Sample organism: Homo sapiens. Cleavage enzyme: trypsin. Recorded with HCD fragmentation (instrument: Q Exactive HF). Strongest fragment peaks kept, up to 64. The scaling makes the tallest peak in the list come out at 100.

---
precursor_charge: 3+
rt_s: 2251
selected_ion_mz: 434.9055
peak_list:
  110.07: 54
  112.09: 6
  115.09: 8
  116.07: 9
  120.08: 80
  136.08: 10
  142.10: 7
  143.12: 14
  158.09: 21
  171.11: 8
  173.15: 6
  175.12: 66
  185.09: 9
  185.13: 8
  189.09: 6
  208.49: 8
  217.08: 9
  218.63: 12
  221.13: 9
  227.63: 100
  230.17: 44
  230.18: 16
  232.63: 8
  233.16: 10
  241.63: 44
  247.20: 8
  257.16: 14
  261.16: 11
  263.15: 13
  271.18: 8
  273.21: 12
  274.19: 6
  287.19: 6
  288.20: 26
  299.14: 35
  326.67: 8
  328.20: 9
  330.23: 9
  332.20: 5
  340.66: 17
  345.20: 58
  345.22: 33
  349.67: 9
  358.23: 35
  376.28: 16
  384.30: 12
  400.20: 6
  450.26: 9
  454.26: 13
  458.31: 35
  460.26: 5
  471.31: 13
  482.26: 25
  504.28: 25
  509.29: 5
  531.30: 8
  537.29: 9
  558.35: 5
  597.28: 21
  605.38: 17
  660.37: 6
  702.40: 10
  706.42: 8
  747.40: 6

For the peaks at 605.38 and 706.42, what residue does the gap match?
They sit 101.04 apart, and that matches threonine (T) (residue mass 101.05).

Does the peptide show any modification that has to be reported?
Yes, a TMT 6/10/11-plex tag on the N-terminus.

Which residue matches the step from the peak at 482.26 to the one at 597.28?
The difference is 115.02, which corresponds to aspartate (D), residue mass 115.03.

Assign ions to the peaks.
y(1) at 175.12, y(2) at 274.19, y(3) at 345.22, y(4) at 458.31, y(5) at 605.38, y(6) at 706.42, b(1) at 345.20, b(2) at 482.26, b(2) 2+ at 241.63, b(3) at 597.28, b(3) 2+ at 299.14, b(4) 2+ at 349.67, y(1)-NH3 at 158.09, y(2)-NH3 at 257.16, y(3)-NH3 at 328.20, b(2)-H2O 2+ at 232.63, b(4)-H2O 2+ at 340.66, a(2) at 454.26, int AV-CO at 143.12, int AV at 171.11, int LA at 185.13, int DT-CO at 189.09, int DT at 217.08, int FL-CO at 233.16, int FL at 261.16, int FLA at 332.20, imm. H at 110.07, imm. R-NH3 at 112.09, imm. F at 120.08, intact tag at 230.17

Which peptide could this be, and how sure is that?
(tmt)-DHDTFLAVR
How sure: firm, 99%
Another precursor seems to contribute: (tmt)-QLSSGVSEIR, charge 3, m/z 435.58; its peaks: y(2) at 288.20, b(2) at 471.31, y(4) at 504.28, b(3) at 558.35, y(6) at 660.37, b(5) at 702.40, y(7) at 747.40